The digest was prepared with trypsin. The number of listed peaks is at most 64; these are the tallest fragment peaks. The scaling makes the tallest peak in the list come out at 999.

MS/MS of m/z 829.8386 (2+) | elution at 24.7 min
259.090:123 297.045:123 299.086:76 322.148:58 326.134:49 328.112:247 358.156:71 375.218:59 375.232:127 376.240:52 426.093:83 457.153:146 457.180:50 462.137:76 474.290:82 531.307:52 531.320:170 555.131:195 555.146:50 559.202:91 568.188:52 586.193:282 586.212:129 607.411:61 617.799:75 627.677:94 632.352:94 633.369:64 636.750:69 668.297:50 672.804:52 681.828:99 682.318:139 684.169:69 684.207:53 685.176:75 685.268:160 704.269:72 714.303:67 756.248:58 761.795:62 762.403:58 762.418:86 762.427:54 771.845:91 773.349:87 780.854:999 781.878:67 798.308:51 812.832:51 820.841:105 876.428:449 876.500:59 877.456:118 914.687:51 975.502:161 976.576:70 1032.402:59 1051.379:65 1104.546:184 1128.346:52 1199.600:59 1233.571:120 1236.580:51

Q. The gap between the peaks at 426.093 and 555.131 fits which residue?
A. Observed 129.038, residue mass 129.043, matched to glutamate (E).

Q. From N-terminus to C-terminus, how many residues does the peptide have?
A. Residue count: 14.

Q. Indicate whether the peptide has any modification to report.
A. Yes - phosphorylation on S1.

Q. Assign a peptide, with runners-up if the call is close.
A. S[Phospho]EEEEVDETGVEVK
How sure: firm

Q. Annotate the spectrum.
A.
- internal EE, 259.090
- b2, 297.045
- b3-H3PO4, 328.112
- internal EEV, 358.156
- y3, 375.218
- b3, 426.093
- b4-H3PO4, 457.153
- y4, 474.290
- y5, 531.320
- b4, 555.131
- b5-H3PO4, 586.193
- y6, 632.352
- y12-H2O++, 672.804
- y12++, 681.828
- b5, 684.169
- b6-H3PO4, 685.268
- precursor-H3PO4++, 780.854
- precursor-H2O++, 820.841
- y8, 876.428
- y9, 975.502
- y10, 1104.546
- b9, 1128.346
- y11, 1233.571

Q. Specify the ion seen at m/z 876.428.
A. The peak at m/z 876.428 belongs to y8, i.e. the last 8 residues (DETGVEVK), charge 1+.

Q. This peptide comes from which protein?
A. Nascent polypeptide-associated complex subunit alpha (NACA, Q13765), residues 166 to 179 (other genes whose proteins hold it: 1).

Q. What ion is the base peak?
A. m/z 780.854 is assigned as precursor-H3PO4++, that is, the whole peptide after loss of phosphoric acid.